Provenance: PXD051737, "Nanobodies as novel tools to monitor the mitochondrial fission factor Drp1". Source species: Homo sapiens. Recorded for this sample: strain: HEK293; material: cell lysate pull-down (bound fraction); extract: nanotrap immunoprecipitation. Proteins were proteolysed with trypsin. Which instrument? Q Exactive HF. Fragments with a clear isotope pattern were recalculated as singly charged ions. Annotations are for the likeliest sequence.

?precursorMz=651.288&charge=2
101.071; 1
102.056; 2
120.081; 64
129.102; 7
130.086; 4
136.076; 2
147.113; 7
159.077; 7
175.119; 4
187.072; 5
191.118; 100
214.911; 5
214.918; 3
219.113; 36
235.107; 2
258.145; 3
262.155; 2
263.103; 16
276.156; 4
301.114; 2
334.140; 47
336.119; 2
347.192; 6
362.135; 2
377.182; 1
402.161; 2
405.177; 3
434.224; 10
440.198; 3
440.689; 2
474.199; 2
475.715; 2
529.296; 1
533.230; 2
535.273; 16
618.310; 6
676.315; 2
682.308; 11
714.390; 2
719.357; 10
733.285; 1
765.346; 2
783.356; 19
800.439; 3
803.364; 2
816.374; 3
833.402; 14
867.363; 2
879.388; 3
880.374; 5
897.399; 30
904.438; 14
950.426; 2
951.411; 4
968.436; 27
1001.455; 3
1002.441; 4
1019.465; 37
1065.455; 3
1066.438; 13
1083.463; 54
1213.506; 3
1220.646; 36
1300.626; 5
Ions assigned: 147.11 [y1 +K]; 276.16 [y2 +E]; 347.19 [y3 +A]; 434.22 [y4 +S]; 535.27 [y5 +T]; 682.31 [y6 +M[Oxidation]]; 783.36 [y7 +T]; 897.40 [y8 +N]; 968.44 [y9 +A]; 1083.46 [y10 +D]; 219.11 [b2 +AF]; 334.14 [b3 +D]; 405.18 [b4 +A]; 129.10 [y1-H2O]; 130.09 [y1-NH3]; 258.15 [y2-H2O]; 618.31 [y6-CH4SO]; 719.36 [y7-CH4SO]; 765.35 [y7-H2O]; 833.40 [y8-CH4SO]; 879.39 [y8-H2O]; 880.37 [y8-NH3]; 440.20 [y8-H2O^2]; 440.69 [y8-NH3^2]; 904.44 [y9-CH4SO]; 950.43 [y9-H2O]; 951.41 [y9-NH3]; 475.72 [y9-H2O^2]; 1019.47 [y10-CH4SO]; 1065.46 [y10-H2O]; 1066.44 [y10-NH3]; 533.23 [y10-H2O^2]; 1213.51 [y11-NH3]; 191.12 [a2]; 377.18 [a4]; 159.08 [int. SA]; 187.07 [int. DA]; 235.11 [int. FD-CO]; 263.10 [int. FD]; 301.11 [int. DAN]; 402.16 [int. DANT]; 102.06 [immonium E]; 120.08 [immonium F]
ID: AFDANTM[Oxidation]TSAEK - 99%
Modifications: oxidation on M7; Chemical formula: C53H84N14O22S; Calculated monoisotopic mass: 1300.5605 Da; Matched intensity: 87%; Source protein: E3 ubiquitin-protein ligase Midline-1 (MID1, O15344); Location: 105-116